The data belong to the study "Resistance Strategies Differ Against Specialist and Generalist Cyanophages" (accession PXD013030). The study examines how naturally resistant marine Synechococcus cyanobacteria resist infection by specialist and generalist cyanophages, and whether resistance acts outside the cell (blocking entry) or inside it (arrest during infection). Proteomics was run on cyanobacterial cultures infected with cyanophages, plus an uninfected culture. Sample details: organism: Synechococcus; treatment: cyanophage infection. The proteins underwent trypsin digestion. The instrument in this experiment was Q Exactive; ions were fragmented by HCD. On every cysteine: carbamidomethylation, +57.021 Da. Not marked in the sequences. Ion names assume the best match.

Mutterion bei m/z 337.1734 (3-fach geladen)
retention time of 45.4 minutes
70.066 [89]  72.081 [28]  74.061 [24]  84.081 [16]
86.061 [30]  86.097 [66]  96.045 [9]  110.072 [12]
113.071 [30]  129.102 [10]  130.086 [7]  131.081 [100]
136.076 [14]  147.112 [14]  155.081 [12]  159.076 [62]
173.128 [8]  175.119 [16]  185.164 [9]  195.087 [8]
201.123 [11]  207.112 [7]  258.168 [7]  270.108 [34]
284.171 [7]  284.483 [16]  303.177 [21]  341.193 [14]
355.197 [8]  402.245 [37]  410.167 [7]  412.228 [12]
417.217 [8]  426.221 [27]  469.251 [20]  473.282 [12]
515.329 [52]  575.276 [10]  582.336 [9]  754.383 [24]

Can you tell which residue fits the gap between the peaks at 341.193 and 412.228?
Gap: 71.035 | Match: alanine (A) | Residue mass: 71.037

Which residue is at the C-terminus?
Residue: lysine (K).

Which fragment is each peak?
131.081 -> a2 | 70.066 -> immonium P | 86.097 -> immonium L/I | 159.076 -> b2 | 270.108 -> internal PGD | 426.221 -> y9 2+ | 74.061 -> y1 2+ | 754.383 -> y8 | 469.251 -> y5 | 84.081 -> immonium K-NH3 | 284.483 -> y9 3+ | 341.193 -> y3 | 147.112 -> y1 | 110.072 -> immonium H | 155.081 -> internal PG | 412.228 -> y4 | 129.102 -> y1-H2O | 582.336 -> y6 | 195.087 -> internal GH | 417.217 -> y9-H2O 2+ | 130.086 -> y1-NH3 | 410.167 -> b5-H2O | 284.171 -> y2

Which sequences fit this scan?
- GTPGDLGAGHK - 0.99